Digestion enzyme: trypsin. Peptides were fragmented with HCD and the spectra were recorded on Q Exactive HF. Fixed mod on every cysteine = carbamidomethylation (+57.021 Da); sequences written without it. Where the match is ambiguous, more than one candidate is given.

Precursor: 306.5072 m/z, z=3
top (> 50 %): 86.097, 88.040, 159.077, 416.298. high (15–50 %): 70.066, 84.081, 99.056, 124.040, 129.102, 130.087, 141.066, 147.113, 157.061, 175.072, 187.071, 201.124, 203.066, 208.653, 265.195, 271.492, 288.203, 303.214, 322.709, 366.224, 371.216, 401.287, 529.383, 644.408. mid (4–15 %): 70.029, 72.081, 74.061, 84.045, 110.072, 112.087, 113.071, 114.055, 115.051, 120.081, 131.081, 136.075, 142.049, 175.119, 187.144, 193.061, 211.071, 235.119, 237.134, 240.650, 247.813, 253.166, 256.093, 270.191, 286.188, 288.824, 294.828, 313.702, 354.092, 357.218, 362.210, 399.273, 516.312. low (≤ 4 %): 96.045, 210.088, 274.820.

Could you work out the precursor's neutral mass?
From (m/z − 1.00728) × 3 we get 916.500 Da.

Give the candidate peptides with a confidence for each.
{"GESDLIRK": 0.99}

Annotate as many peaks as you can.
159.077 → a2
86.097 → L/I immonium
88.040 → D immonium
416.298 → y3
265.195 → y4++
366.224 → y6++
529.383 → y4
84.081 → K-NH3 immonium
203.066 → int(SD)
147.113 → y1
175.072 → int(SD-CO)
208.653 → y3++
322.709 → y5++
303.214 → y2
130.087 → y1-NH3
644.408 → y5
129.102 → y1-H2O
187.071 → b2
84.045 → E-H2O immonium
270.191 → int(IR)
112.087 → R-NH3 immonium
399.273 → y3-NH3
286.188 → y2-NH3
357.218 → y6-H2O++
74.061 → y1++
256.093 → b3-H2O
313.702 → y5-H2O++